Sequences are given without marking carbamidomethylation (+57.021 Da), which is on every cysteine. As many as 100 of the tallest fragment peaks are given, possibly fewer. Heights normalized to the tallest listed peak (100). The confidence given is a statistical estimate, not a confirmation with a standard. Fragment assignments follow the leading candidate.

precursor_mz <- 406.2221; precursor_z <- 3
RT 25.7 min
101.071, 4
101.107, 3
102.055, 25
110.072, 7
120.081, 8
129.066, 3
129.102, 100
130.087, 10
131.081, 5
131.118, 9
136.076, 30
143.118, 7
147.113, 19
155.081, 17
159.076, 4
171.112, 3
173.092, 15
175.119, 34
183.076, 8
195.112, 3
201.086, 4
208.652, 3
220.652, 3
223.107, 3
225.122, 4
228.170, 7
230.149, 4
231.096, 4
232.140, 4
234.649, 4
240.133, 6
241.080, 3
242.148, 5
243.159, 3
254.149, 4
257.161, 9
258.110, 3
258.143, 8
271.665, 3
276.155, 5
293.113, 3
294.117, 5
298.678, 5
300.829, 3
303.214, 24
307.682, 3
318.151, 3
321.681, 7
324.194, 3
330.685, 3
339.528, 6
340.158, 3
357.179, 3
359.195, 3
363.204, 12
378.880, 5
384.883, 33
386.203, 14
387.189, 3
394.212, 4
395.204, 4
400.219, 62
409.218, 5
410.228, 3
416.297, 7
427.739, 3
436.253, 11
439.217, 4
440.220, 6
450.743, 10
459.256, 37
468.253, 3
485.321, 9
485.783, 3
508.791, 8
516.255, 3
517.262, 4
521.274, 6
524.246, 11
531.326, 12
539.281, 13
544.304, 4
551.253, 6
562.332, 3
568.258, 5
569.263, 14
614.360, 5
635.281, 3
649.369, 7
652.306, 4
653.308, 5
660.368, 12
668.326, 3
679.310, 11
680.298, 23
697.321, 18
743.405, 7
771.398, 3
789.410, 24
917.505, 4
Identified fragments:
- 175.12: y1 +R
- 303.21: y2 +K
- 416.30: y3 +I
- 208.65: y3^2
- 531.33: y4 +S[Formyl]
- 660.37: y5 +E
- 330.69: y5^2
- 789.41: y6 +E
- 395.20: y6^2
- 917.51: y7 +K
- 459.26: y7^2
- 508.79: y8^2 +V
- 339.53: y8^3
- 544.30: y9^2 +A
- 201.09: b2 +EA
- 257.16: y4-18^2
- 321.68: y5-18^2
- 771.40: y6-18
- 386.20: y6-18^2
- 450.74: y7-17^2
- 183.08: b2-18
- 539.28: b5-18
- 668.33: b6-18
- 102.06: a1
- 173.09: a2
- 400.22: parent-18^3
- 387.19: internal KEE
- 101.11: imm(K)
Proposed peptide: EAVKEES[Formyl]IKR
Confidence: good, 90%
Could also be: none in contention
Molecular formula: C51H89N15O19; Calculated mass: 1215.6459 Da; Precursor mass error: -1.2 ppm; Intensity explained: 39%; Backbone bonds with an ion: 9 of 9; Measured neutral mass: 1215.644 Da

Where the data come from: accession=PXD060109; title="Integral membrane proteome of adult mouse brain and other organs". In terms of species, the sample is from Mus musculus. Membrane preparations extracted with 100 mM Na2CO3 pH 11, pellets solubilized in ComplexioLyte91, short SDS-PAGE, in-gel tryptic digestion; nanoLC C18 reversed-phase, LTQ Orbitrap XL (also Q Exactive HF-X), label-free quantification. Sample details: genotype: wild type; material: heart; extract: integral membrane fraction (carbonate-extracted); time: adult. Proteins were digested with trypsin.